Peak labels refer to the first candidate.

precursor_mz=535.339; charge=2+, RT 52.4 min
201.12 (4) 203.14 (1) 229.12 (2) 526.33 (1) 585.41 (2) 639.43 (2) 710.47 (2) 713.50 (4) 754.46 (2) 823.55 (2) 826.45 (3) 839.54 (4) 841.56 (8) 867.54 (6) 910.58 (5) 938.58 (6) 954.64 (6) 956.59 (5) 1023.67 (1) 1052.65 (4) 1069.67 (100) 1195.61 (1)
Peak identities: 201.12 [a2] | 203.14 [y2] | 229.12 [b2] | 526.33 [precursor-H2O++] | 585.41 [y5] | 713.50 [y6] | 754.46 [b6] | 839.54 [a7] | 841.56 [y7] | 867.54 [b7] | 910.58 [a8] | 938.58 [b8] | 954.64 [y8] | 1069.67 [precursor]
Proposed sequence: DLQKRLLAL, probability 99%
PTMs: none; Share of listed intensity explained: 88%; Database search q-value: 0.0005

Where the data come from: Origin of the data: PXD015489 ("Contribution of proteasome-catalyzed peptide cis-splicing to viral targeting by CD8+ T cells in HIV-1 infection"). The specimen is from Homo sapiens. Sample details: strain: C8166; material: T cell line cells; treatment: uninfected; extract: HLA class I-bound peptides (W6/32 immunoprecipitation). Proteolytic digestion was not part of the sample preparation. Recorded on Orbitrap Fusion Lumos.